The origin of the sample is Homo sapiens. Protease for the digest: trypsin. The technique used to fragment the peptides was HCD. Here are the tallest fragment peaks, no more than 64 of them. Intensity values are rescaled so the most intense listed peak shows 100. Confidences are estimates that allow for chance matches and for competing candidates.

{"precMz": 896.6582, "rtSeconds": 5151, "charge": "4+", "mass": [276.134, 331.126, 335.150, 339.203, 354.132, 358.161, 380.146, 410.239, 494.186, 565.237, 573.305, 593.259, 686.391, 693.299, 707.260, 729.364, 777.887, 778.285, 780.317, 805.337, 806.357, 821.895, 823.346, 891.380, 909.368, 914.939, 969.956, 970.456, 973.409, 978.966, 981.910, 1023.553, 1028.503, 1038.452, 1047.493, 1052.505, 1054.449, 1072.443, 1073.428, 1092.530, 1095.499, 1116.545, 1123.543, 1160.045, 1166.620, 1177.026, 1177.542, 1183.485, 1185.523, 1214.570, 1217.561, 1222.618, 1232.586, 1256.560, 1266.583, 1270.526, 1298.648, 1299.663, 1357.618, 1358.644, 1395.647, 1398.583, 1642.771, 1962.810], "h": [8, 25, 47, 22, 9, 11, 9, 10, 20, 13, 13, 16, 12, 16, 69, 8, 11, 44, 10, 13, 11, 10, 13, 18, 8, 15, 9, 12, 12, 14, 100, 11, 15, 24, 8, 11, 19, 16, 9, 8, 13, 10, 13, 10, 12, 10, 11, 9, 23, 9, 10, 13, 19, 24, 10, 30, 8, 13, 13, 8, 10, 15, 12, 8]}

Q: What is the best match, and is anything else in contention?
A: NSEYVTEPIQAYIIPSGDAHQSEYIAPC[Carbamidomethyl]DC[Carbamidomethyl]R
ID confidence: high, 99%
Other candidates: -

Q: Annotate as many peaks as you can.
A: 981.910 [y17++]; 707.260 [y5+]; 335.150 [y2+]; 1270.526 [y10+]; 331.126 [b3+]; 1038.452 [y18++]; 339.203 [internal PIQ]; 494.186 [b4+]; 1232.586 [b11+]; 1054.449 [y8+]; 891.380 [y7+]; 593.259 [b5+]; 1398.583 [y11+]; 565.237 [internal PSGDAH]; 805.337 [b7-H2O+]; 823.346 [b7+]; 573.305 [internal PIQAY]; 686.391 [internal PIQAYI]; 973.409 [y17-NH3++]; 1395.647 [b12+]; 410.239 [internal PIQA]; 380.146 [internal SEY]; 354.132 [y5++]; 1214.570 [b11-H2O+]; 1183.485 [y9+]; 1962.810 [y17+]